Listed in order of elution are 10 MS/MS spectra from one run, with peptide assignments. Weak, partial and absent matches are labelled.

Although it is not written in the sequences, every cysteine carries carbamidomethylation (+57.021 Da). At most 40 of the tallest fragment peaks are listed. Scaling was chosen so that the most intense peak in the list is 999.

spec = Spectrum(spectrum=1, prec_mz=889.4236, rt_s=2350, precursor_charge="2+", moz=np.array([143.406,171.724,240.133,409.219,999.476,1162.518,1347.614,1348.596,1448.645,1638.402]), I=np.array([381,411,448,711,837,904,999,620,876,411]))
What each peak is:
b3-H2O: 240.133
y3: 409.219
y9: 999.476
y10: 1162.518
y12: 1347.614
y13: 1448.645
Best match: GSLATGQYTTSSVDYAR isolated at M+1
Certainty: 0.90
Could also be: n/a
Protein: Orotidine 5'-phosphate decarboxylase (ASPBRDRAFT_135933, A0A1L9U6Z1)
Location: 162-178
Precursor neutral mass: 1776.833 Da (M+1 peak)

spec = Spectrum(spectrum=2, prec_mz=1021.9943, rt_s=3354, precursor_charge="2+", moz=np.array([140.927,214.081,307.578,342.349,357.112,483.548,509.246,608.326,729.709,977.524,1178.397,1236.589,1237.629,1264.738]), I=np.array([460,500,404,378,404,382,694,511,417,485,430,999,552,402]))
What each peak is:
y4: 509.246
y5: 608.326
y10: 977.524
y13: 1236.589
Best match: VFM[Oxidation]QGNLGSDGGLAAVGNYR isolated at M+1
Certainty: 0.60
Could also be: n/a
Precursor neutral mass: 2041.974 Da (M+1 peak)

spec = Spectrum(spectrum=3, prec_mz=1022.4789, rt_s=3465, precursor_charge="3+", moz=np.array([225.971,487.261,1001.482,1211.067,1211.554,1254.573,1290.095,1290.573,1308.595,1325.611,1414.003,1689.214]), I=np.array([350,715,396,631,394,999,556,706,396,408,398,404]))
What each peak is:
y18^2+: 1001.482
y23^2+: 1211.067
y24^2+: 1254.573
y25^2+: 1290.095
b15-NH3: 1290.573
y26^2+: 1325.611
Best match: SANAAAASSSTGSPFFGGSYGENSGPIRFNR isolated at M+1
Certainty: 0.60
Could also be: n/a
Precursor neutral mass: 3064.415 Da (M+1 peak)

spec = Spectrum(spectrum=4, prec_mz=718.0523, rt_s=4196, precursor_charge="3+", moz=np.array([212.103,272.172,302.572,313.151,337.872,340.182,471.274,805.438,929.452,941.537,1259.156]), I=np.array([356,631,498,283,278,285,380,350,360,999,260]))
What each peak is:
PNT internal: 313.151
y8^2+: 471.274
y14^2+: 805.438
y8: 941.537
Best match: IDPNTPLEESIPALDEIRK isolated at M+2
Certainty: 0.60
Could also be: n/a
Precursor neutral mass: 2151.135 Da (M+2 peak)

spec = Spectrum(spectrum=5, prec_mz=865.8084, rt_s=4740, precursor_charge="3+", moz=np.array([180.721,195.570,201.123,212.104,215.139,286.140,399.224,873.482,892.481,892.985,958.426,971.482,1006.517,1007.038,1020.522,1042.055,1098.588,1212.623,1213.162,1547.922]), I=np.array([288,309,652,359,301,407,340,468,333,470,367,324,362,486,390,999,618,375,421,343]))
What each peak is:
b3: 286.140
b4: 399.224
y15^2+: 892.481
y15^2+ iso1: 892.985
y17^2+: 1006.517
y18^2+: 1042.055
y19^2+: 1098.588
Best match: AVDILADILQNSKLEPTAIERER isolated at M+1
Certainty: 0.60
Could also be: n/a
Precursor neutral mass: 2594.403 Da (M+1 peak)

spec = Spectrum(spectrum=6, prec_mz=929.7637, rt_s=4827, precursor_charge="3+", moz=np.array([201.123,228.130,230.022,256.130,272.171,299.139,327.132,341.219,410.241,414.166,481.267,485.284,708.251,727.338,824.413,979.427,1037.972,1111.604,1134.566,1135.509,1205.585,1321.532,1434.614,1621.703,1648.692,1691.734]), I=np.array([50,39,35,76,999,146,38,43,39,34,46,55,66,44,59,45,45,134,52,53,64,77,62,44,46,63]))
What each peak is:
SPA internal: 256.130
y2: 272.171
a2: 299.139
b2: 327.132
PALQ internal: 410.241
b3: 414.166
y7: 727.338
y9: 979.427
y11: 1135.509
Best match: YYSPALQAWLGDLGDGVHDGGPEDPR isolated at M+2
Certainty: 0.30
Could also be: YYSPALQ[Deamidated]AWLGDLGDGVHDGGPEDPR isolated at M+1 0.30
Precursor neutral mass: 2786.269 Da (M+2 peak)

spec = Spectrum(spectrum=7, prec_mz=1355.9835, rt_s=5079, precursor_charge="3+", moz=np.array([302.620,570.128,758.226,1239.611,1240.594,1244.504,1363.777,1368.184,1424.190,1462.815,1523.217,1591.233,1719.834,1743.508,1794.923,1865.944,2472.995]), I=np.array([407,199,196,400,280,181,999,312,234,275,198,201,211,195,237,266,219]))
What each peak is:
y24^2+: 1239.611
y13: 1363.777
y27^2+: 1368.184
y14: 1462.815
y17: 1794.923
y18: 1865.944
Best match: GVGIWDWASNDQGAEPDVVMAACGDVPTHEALAATALLR isolated at M+2
Certainty: 0.55
Could also be: n/a
Precursor neutral mass: 4064.929 Da (M+2 peak)

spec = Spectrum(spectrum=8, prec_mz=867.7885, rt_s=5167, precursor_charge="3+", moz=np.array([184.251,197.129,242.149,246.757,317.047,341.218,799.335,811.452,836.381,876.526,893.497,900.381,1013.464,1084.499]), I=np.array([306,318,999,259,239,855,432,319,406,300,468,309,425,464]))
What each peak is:
PV internal: 197.129
b2: 242.149
b3: 341.218
y6: 799.335
y7-CH4SO: 836.381
b8: 893.497
y7: 900.381
y8: 1013.464
y9: 1084.499
Best match: LQVLPDNIPVLSVEALTTM[Oxidation]GW[Trp->Kynurenin]ER
Certainty: 0.35
Could also be: n/a
Precursor neutral mass: 2600.344 Da

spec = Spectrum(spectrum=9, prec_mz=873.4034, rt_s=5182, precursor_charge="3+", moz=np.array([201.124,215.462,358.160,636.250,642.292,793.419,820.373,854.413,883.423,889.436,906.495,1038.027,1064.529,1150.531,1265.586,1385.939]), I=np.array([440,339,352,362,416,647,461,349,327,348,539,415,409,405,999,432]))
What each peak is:
LDE internal: 358.160
b6-H2O: 636.250
y6: 793.419
y7: 906.495
y10: 1265.586
Best match: QSM[Oxidation]YAGPPFENLDEDLQTFLER isolated at M+2
Certainty: 0.55
Could also be: n/a
Precursor neutral mass: 2617.188 Da (M+2 peak)

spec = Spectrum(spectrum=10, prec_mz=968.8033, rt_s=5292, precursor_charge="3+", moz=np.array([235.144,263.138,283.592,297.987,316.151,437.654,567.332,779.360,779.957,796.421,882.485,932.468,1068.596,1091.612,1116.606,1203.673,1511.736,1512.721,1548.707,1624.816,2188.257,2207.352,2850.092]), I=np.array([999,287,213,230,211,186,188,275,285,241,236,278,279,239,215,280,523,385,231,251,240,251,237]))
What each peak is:
a2: 235.144
b2: 263.138
LSD internal: 316.151
y7: 796.421
y14: 1511.736
y15: 1624.816
Best match: YVEDDDILSDIIGDSDDLLGLEHVNK isolated at M+2
Certainty: 0.60
Could also be: n/a
Precursor neutral mass: 2903.388 Da (M+2 peak)

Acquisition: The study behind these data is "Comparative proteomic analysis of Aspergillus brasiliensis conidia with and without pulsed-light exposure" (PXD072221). The sample comes from Aspergillus brasiliensis CBS 101740. Conditions of this sample: strain: CBS 101740; material: conidia; treatment: pulsed light; dose: 1.24 J/cm2. The proteins underwent trypsin digestion. The spectra were recorded on Q Exactive HF.